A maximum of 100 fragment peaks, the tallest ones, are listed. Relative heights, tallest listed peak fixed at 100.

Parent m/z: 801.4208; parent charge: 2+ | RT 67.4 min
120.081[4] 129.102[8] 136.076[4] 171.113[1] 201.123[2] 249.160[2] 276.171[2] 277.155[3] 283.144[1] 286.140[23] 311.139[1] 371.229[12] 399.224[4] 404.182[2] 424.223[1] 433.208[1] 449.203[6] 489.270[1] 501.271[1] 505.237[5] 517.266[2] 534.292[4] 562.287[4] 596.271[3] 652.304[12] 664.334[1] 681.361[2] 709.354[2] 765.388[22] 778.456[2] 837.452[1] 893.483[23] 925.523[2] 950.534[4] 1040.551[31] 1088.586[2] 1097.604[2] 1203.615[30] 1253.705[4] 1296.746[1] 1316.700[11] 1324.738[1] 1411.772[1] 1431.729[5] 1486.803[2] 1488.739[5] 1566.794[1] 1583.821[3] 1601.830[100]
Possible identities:
* LGDIYFKLFRASGD | very high
Chemical formula: C75H112N18O21
Matched intensity: 90%
Backbone bonds with an ion: 12 of 13
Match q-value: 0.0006
Protein: Cation-independent mannose-6-phosphate receptor (IGF2R, P11717)
Species: Homo sapiens
Observed mass: 1600.827 Da
Stretches of unproven order: G13-D14
Fragment assignments: {"120.081": "immonium F", "136.076": "immonium Y", "171.113": "b(2)", "249.160": "IY-CO internal", "276.171": "FK internal", "277.155": "IY internal", "283.144": "YF-CO internal", "286.140": "b(3)", "311.139": "YF internal", "371.229": "a(4)", "399.224": "b(4)", "424.223": "IYF internal", "449.203": "GDIY internal", "505.237": "y(5)", "534.292": "a(5)", "562.287": "b(5)", "652.304": "y(6)", "681.361": "a(6)", "709.354": "b(6)", "765.388": "y(7)", "837.452": "b(7)", "893.483": "y(8)", "950.534": "b(8)", "1040.551": "y(9)", "1097.604": "b(9)", "1203.615": "y(10)", "1253.705": "b(10)", "1296.746": "a(11)", "1316.700": "y(11)", "1324.738": "b(11)", "1411.772": "b(12)", "1431.729": "y(12)", "1488.739": "y(13)", "1601.830": "prec"}

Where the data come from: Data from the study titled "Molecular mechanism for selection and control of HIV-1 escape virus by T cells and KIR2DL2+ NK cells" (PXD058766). Species in the dataset: Homo sapiens and Human immunodeficiency virus 1. The sample: strain: CD4.221-C*12:02; material: B lymphoblastoid cells; treatment: HIV-1 NL4-3 PolV472A infection; genotype: virus Pol V472A mutant; time: 3 days post infection; extract: HLA class I peptides (W6/32 immunoprecipitation); fraction: even fraction pool. No enzymatic digestion preceded the measurement of these peptides. The measurements were made on Q Exactive HF.